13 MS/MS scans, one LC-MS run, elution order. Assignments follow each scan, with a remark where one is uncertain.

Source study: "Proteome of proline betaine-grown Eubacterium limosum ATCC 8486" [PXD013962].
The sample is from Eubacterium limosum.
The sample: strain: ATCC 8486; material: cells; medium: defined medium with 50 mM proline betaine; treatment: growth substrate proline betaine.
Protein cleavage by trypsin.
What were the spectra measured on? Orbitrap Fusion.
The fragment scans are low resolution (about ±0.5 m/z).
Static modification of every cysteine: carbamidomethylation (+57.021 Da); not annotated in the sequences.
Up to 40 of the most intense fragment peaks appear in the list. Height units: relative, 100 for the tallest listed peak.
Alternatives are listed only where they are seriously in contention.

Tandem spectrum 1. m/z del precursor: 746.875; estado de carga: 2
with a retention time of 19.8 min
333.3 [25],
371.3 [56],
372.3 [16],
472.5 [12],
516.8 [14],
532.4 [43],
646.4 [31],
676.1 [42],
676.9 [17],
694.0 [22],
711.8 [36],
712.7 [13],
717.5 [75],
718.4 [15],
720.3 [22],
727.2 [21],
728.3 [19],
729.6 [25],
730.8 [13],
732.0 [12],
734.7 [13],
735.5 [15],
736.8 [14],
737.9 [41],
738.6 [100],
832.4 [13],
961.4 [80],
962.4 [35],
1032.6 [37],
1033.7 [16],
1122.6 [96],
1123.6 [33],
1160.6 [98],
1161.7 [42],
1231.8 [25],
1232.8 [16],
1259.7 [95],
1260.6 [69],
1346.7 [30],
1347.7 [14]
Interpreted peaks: 333.3 [y3 +VSK]; 532.4 [y5 +AQ]; 1122.6 [y11]; 371.3 [b3 +RVD]; 646.4 [b6 +SMG]; 832.4 [b8 +VS]; 961.4 [b9 +E]; 1032.6 [b10 +A]; 516.8 [b10^2]; 1160.6 [b11 +Q]; 1259.7 [b12 +V]; 1346.7 [b13 +S]; 737.9 [p-H2O^2]; 372.3 [b3 iso1]; 962.4 [b9 iso1]; 1033.7 [b10 iso1]; 1123.6 [y11 iso1]; 1161.7 [b11 iso1]; 1260.6 [b12 iso1]; 1347.7 [b13 iso1]
Leading candidate: RVDSMGVSEAQVSK
Confidence: 0.99
Modifications: none
Explained intensity: 63%
Species: Eubacterium limosum
Observed mass: 1491.735 Da

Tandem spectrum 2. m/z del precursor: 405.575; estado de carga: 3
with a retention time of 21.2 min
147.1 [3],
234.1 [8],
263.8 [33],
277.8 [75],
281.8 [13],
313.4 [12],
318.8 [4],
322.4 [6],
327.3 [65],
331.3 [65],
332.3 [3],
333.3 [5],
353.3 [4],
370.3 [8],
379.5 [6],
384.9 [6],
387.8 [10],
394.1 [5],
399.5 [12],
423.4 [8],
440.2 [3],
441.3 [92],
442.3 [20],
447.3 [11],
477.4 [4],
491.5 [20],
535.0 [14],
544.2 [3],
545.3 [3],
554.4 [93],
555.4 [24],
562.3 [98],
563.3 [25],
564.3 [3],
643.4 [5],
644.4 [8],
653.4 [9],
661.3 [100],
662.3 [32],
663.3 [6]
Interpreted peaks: 147.1 [y1 +K]; 661.3 [y7]; 331.3 [y7^2]; 387.8 [y8^2 +L]; 370.3 [b3 +IKQ]; 441.3 [b4 +A]; 554.4 [b5 +L]; 277.8 [b5^2]; 399.5 [b8^2 +DAG]; 535.0 [b11^2 +ASL]; 643.4 [y7-H2O]; 644.4 [y7-NH3]; 353.3 [b3-NH3]; 423.4 [y9^2 or b4-H2O]; 442.3 [b4 iso1]; 555.4 [b5 iso1]; 662.3 [y7 iso1]
Leading candidate: IKQALDAGASLK
Confidence: 0.90
Modifications: none
Explained intensity: 62%
Species: Eubacterium limosum
Observed mass: 1213.703 Da

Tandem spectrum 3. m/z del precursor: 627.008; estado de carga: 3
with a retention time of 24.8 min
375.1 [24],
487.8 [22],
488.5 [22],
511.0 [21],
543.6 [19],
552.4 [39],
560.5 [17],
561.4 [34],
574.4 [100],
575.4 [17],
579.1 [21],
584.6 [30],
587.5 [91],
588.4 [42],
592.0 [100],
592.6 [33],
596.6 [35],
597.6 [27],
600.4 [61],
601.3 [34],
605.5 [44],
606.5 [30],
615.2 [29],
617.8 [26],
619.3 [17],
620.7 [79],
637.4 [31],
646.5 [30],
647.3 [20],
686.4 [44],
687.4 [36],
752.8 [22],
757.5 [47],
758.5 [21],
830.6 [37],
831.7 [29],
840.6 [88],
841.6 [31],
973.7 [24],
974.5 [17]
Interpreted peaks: none made
Leading candidate: not identified
Observed mass: 1878.002 Da

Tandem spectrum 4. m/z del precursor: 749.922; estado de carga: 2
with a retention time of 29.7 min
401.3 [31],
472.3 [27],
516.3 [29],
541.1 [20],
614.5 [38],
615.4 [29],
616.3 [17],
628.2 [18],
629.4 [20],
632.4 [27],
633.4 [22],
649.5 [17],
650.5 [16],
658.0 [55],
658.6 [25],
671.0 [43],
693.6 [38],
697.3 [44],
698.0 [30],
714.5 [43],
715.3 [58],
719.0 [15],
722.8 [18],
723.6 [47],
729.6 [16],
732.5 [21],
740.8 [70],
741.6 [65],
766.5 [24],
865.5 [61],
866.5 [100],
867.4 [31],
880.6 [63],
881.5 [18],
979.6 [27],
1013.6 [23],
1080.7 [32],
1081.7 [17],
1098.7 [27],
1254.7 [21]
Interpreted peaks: 401.3 [y3 +LLR]; 516.3 [y4 +D]; 629.4 [y5 +I]; 766.5 [y6 +H]; 880.6 [y7 +N]; 979.6 [y8 +V]; 1080.7 [y9 +T]; 614.5 [y10^2 +F]; 658.0 [y11^2 +S]; 693.6 [y12^2 +A]; 1098.7 [b10]; 541.1 [y9^2 or b10-H2O^2]; 740.8 [p-H2O^2]; 881.5 [y7 iso1]; 1081.7 [y9 iso1]
Leading candidate: IASFTVNHIDLLR
Confidence: 0.99
Modifications: none
Explained intensity: 38%
Observed mass: 1497.829 Da

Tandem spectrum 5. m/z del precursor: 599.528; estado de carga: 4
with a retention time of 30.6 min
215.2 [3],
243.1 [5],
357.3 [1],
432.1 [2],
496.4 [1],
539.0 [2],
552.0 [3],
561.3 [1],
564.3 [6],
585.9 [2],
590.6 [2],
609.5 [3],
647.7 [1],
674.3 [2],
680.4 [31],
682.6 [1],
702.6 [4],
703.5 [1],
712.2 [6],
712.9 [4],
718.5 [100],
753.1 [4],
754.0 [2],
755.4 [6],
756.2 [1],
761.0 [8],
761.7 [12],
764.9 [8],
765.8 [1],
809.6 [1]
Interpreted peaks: 680.4 [y17^3]; 718.5 [y18^3 +N]; 761.7 [y19^3 +E]; 243.1 [b2 +IE]; 215.2 [a2]
Leading candidate: IENPADHITWNSWHM[+15.9949]SGVER
Confidence: 0.90
Modifications: oxidation on M15
Explained intensity: 68%
Observed mass: 2394.083 Da

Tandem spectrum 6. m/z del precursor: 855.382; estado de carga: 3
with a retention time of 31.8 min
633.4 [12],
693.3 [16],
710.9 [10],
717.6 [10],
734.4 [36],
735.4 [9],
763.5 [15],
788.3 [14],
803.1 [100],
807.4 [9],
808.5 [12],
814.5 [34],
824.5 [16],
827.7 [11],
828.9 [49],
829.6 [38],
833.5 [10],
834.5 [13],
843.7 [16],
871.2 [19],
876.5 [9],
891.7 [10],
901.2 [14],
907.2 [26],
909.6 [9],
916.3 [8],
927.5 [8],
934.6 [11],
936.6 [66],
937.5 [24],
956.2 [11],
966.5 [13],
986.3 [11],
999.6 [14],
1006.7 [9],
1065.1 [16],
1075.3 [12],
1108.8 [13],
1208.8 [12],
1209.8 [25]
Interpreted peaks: 633.4 [y6]; 734.4 [y7 +T]; 833.5 [y8 +V]; 934.6 [y9 +T]; 814.5 [y15^2]; 871.2 [y16^2 +L]; 936.6 [y17^2 +M]; 986.3 [y18^2 +V]; 693.3 [b6]; 824.5 [b7 +M]; 966.5 [b17^2]; 1209.8 [b22^2]; 735.4 [y7 iso1]
Leading candidate: GNCDFVMLDTGQYETVTSNDAVK
Confidence: 0.90
Modifications: only the fixed ones
Explained intensity: 36%
Observed mass: 2563.124 Da

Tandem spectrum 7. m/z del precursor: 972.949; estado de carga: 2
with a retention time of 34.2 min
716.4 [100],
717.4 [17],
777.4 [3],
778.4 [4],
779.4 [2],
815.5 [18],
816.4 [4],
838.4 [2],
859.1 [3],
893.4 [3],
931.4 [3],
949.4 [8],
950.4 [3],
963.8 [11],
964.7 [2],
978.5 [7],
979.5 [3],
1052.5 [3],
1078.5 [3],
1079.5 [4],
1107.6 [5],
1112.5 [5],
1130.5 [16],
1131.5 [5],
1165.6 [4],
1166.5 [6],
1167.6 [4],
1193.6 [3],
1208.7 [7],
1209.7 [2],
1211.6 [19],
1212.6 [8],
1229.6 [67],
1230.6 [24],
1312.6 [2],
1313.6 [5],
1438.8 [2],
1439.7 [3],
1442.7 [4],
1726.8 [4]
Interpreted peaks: 716.4 [y6]; 815.5 [y7 +V]; 978.5 [y8 +Y]; 1107.6 [y9 +E]; 1208.7 [y10 +T]; 1438.8 [y12 +TE]; 859.1 [y14^2 +FM]; 838.4 [b7]; 1130.5 [b9 +EY]; 1229.6 [b10 +V]; 1439.7 [b12 +PL]; 949.4 [b8-H2O]; 1112.5 [b9-H2O]; 1211.6 [b10-H2O]; 963.8 [p-H2O^2]; 717.4 [y6 iso1]; 816.4 [y7 iso1]; 950.4 [b8-H2O iso1]; 979.5 [y8 iso1]; 1131.5 [b9 iso1]; 1209.7 [y10 iso1]; 1212.6 [b10-H2O iso1]; 1230.6 [b10 iso1]
Leading candidate: DIFMTETEYVPLSDER
Confidence: 0.99
Modifications: none
Explained intensity: 85%
Observed mass: 1943.883 Da

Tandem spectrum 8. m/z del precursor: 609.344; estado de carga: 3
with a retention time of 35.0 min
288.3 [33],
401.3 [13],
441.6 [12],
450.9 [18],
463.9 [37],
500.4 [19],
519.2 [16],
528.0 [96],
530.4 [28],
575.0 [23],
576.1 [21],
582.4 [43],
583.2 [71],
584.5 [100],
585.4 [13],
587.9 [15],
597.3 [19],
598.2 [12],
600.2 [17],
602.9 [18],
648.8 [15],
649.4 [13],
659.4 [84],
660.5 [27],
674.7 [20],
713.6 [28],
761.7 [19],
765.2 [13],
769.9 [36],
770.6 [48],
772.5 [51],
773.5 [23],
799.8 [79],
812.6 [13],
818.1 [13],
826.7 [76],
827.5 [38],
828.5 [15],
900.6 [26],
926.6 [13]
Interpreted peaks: 288.3 [y2 +IR]; 401.3 [y3 +L]; 530.4 [y4 +E]; 659.4 [y5 +E]; 772.5 [y6 +L]; 900.6 [y7 +Q]; 450.9 [y7^2]; 500.4 [y8^2 +V]; 799.8 [y13^2]; 926.6 [b8]; 463.9 [b8^2]; 528.0 [b9^2 +Q]; 584.5 [b10^2 +L]; 648.8 [b11^2 +E]; 713.6 [b12^2 +E]; 769.9 [b13^2 +L]; 826.7 [b14^2 +I]; 660.5 [y5 iso1]; 773.5 [y6 iso1]
Leading candidate: NNPKPLYVQLEELIR
Confidence: 0.99
Modifications: none
Explained intensity: 63%
Observed mass: 1825.010 Da

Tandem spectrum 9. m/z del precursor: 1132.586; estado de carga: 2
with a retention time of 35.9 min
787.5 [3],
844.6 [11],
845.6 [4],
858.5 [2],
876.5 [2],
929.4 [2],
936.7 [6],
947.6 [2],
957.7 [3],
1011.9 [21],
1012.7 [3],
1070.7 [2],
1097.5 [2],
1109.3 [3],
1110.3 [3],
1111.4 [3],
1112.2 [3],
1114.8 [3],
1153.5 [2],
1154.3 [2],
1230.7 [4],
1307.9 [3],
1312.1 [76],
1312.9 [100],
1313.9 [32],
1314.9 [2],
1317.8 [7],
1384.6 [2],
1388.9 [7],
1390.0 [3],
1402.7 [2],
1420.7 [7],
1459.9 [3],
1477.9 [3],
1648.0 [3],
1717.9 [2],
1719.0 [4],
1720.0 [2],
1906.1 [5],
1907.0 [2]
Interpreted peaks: 844.6 [y9]; 957.7 [y10 +I]; 1070.7 [y11 +L]; 1230.7 [y12 +C]; 1317.8 [y13 +S]; 1388.9 [y14 +A]; 1648.0 [y17 +STA]; 1011.9 [y20^2 +M[+15.9949]EV]; 876.5 [b9]; 947.6 [b10 +A]; 1307.9 [b13 +SCL]; 1420.7 [b14 +I]; 1477.9 [b15 +G]; 1906.1 [b20]; 858.5 [b9-H2O]; 1402.7 [b14-H2O]; 1717.9 [b18-H2O]; 1719.0 [b18-NH3]; 845.6 [y9 iso1]; 1390.0 [y14 iso1]; 1720.0 [b18-NH3 iso1]; 1907.0 [b20 iso1]
Leading candidate: GIAM[+15.9949]EVSTAASCLIGGSNAVIVK
Confidence: 0.99
Modifications: oxidation on M4
Explained intensity: 29%
Species: Eubacterium limosum
Observed mass: 2263.157 Da

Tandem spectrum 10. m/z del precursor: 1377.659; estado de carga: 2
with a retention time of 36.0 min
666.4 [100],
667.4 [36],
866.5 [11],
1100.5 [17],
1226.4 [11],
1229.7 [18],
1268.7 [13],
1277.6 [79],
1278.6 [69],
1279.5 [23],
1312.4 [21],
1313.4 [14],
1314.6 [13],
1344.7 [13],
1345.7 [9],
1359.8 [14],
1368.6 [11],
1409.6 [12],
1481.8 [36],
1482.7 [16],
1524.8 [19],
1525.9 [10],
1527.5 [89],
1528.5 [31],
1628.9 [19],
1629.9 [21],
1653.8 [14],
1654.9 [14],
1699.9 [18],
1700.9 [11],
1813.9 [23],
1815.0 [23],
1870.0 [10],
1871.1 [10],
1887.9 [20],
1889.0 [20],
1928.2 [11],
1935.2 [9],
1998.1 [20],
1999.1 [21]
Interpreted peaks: none made
Leading candidate: not identified
Observed mass: 2753.303 Da

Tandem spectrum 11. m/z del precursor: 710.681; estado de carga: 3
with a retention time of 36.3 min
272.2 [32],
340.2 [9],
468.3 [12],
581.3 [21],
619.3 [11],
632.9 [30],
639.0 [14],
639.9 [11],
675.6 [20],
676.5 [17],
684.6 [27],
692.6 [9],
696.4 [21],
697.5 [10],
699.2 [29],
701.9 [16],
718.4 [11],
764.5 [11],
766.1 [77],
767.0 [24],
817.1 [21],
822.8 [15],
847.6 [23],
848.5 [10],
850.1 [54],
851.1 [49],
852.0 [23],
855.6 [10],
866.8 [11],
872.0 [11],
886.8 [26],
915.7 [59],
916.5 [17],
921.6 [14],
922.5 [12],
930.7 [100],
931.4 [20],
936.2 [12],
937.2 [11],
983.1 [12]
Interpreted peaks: none made
Leading candidate: no confident match
Observed mass: 2129.021 Da

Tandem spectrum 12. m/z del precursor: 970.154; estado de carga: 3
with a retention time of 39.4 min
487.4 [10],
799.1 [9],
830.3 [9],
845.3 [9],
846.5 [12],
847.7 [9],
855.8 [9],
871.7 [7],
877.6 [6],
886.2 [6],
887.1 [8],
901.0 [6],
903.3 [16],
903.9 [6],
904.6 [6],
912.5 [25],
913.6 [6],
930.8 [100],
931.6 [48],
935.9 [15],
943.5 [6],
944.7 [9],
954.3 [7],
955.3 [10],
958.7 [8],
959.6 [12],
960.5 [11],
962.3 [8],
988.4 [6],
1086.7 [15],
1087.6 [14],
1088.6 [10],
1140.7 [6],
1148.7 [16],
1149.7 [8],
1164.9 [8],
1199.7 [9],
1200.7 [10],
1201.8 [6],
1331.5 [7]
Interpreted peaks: none made
Leading candidate: unknown
Observed mass: 2907.440 Da

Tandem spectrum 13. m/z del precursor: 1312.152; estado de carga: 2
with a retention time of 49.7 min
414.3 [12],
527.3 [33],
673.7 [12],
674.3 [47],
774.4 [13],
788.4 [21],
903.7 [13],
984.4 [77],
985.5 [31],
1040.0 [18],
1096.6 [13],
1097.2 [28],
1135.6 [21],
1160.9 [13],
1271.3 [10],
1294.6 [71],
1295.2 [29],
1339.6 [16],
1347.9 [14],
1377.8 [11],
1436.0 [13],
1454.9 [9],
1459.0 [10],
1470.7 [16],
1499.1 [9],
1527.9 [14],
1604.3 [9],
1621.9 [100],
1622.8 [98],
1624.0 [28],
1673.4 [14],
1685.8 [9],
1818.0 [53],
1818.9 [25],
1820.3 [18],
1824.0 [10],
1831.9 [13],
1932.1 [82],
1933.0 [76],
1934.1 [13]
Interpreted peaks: none made
Leading candidate: unknown
Observed mass: 2622.289 Da